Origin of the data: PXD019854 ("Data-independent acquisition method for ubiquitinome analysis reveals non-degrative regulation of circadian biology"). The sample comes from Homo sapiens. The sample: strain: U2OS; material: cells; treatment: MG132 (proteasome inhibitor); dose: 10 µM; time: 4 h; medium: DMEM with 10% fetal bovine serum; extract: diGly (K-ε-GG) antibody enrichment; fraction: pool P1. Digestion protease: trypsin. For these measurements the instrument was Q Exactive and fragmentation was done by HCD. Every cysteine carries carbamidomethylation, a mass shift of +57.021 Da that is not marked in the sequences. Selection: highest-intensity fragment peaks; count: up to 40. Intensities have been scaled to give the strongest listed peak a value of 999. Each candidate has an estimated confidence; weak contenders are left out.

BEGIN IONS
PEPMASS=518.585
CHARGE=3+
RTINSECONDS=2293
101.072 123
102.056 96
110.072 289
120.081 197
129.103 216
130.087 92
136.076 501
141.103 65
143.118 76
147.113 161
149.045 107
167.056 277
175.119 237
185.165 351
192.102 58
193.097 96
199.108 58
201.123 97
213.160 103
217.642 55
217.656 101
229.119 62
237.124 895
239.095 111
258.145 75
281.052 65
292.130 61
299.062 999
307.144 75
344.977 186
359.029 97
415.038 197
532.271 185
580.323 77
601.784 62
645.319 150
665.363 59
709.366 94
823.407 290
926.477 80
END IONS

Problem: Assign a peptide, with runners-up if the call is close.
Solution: TYPEHNFFK(+114.04)EK, probability 0.99

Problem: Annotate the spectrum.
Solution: 237.124 is a2; 136.076 is Y immonium; 110.072 is H immonium; 129.103 is y1-H2O; 120.081 is F immonium; 532.271 is y7++; 147.113 is y1; 645.319 is y9++; 102.056 is E immonium; 130.087 is y1-NH3; 926.477 is y6; 258.145 is y2-H2O; 665.363 is y4

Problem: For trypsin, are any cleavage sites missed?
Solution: Missed sites: 0.

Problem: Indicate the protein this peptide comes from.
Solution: Ecotropic viral integration site 5 protein homolog (EVI5, O60447), residues 209 to 219.